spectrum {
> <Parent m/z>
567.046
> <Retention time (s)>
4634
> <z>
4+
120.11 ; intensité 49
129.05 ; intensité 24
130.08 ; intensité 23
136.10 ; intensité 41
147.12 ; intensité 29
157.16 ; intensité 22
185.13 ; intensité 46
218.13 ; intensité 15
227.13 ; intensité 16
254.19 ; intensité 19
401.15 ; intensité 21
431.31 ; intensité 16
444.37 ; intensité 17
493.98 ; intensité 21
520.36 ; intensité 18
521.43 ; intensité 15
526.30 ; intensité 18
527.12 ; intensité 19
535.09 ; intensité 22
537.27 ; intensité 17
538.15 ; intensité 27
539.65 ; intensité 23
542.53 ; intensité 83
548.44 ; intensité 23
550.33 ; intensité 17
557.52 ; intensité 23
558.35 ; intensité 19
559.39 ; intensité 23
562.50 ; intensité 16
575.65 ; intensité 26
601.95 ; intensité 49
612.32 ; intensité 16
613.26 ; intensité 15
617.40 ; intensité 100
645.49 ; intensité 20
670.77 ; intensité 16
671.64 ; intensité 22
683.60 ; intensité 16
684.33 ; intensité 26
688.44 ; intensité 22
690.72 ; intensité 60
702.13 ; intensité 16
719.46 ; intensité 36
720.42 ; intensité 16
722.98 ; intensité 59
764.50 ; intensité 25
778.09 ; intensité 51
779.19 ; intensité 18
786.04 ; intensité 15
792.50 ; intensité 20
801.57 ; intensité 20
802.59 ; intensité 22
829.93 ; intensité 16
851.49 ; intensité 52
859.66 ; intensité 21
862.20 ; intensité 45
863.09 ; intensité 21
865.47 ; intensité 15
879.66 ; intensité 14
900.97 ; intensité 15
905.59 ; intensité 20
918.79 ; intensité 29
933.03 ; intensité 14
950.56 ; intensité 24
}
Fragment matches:
- y1+ +K, 147.12
- y2+ +A, 218.13
- y4+ +IL, 444.37
- y5+ +D, 559.39
- y6+ +E, 688.44
- y7+ +L, 801.57
- y13++, 778.09
- y14++ +Y, 859.66
- y15++ +M(+15.99), 933.03
- y17+++ +GF, 690.72
- y18+++ +P, 722.98
- b3+ +VPG, 254.19
- b5+ +FM(+15.99), 548.44
- Imm-F, 120.11
- Imm-Y, 136.10
Leading candidate: VPGFM(+15.99)YPVKEHYLEDILAK
ID confidence: 0.99
Molecular formula: C107H161N23O29S
Calculated mass: 2264.1551 Da
Bond coverage: 12 of 18
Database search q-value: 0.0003
Neutral mass: 2264.155 Da

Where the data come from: Digested with trypsin. MS/MS acquired on Orbitrap Eclipse. MS2 resolution: low (0.5 m/z tolerance).